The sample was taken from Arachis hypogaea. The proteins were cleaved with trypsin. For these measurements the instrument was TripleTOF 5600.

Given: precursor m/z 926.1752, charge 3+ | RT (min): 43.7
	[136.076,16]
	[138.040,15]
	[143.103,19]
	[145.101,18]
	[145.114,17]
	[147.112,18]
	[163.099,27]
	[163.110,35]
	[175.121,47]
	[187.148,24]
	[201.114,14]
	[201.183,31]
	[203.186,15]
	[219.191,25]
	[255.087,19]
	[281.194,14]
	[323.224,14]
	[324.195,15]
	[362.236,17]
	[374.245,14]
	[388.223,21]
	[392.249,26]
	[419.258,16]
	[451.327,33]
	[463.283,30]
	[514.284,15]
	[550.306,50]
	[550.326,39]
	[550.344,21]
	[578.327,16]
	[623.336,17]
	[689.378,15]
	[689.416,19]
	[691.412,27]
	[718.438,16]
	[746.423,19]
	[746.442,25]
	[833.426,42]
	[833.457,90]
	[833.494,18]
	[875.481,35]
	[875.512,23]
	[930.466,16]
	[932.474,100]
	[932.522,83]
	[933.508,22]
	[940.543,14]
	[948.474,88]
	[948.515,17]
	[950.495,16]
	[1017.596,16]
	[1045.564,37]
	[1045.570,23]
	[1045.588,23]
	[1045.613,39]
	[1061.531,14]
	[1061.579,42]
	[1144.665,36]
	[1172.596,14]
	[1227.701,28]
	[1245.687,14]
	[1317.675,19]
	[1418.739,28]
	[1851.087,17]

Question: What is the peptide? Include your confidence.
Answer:
* (itraq8)-GTSPVEGIVTLTQQLN(deam)GSTTVNVR 0.98

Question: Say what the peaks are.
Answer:
  175.12 y1 +R
  388.22 y3 +NV
  833.46 y8
  948.47 y9 +N(deam)
  1061.58 y10 +L
  1317.68 y12 +QQ
  1418.74 y13 +T
  362.24 b1 +(itraq8)-G
  463.28 b2 +T
  550.31 b3 +S
  746.44 b5 +PV
  875.48 b6 +E
  1045.59 b8 +GI
  1144.67 b9 +V
  1245.69 b10 +T
  930.47 y9-H2O
  1172.60 y11-NH3
  1227.70 b10-H2O
  1017.60 a8

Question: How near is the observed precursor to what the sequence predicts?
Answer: Computed m/z 926.1713, giving +4.2 ppm error.

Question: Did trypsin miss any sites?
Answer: No, none.